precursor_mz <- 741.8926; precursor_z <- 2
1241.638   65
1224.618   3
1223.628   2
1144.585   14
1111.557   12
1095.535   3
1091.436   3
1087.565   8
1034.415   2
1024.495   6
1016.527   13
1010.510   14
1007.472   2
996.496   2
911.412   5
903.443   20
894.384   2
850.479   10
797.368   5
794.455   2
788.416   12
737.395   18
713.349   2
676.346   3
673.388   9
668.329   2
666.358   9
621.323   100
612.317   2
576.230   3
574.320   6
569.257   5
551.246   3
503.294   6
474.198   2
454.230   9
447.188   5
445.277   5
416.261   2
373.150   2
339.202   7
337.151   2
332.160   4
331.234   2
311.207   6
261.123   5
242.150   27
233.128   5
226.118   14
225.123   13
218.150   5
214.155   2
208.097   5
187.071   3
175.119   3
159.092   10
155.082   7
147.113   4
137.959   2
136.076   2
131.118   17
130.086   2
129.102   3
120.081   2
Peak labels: y1 = 147.113, y2 = 218.150, y3 = 331.234, y4 = 445.277, y5 = 574.320, y6 = 673.388, y7 = 788.416, y8 = 903.443, y9 = 1016.527, y10 = 1087.565, y11 = 1144.585, y12 = 1241.638, y12++ = 621.323, b2 = 242.150, b3 = 339.202, y1-H2O = 129.102, y1-NH3 = 130.086, y12-H2O = 1223.628, y12-NH3 = 1224.618, y12-H2O++ = 612.317, y13-H2O++ = 676.346, b2-NH3 = 225.123, a2 = 214.155, a3 = 311.207, int. PG = 155.082, int. QP = 226.118, int. PGALD = 454.230, int. PGALDD = 569.257
Call: LQPGALDDVENLAK - secure
Elemental formula: C64H107N17O23; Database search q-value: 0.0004; Precursor neutral mass: 1481.771 Da; Peptide ends: one end was not made by the enzyme; Residues the ladder does not order: L1-Q2

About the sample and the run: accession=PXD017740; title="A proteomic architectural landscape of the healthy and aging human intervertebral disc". Sample organism: Homo sapiens. The sample: material: intervertebral disc; extract: 4M guanidine hydrochloride extract, tryptic peptides; fraction: high pH reversed-phase fraction 2. Digestion of the proteins employed trypsin. MS instrument: Orbitrap Fusion Lumos | fragmentation: HCD.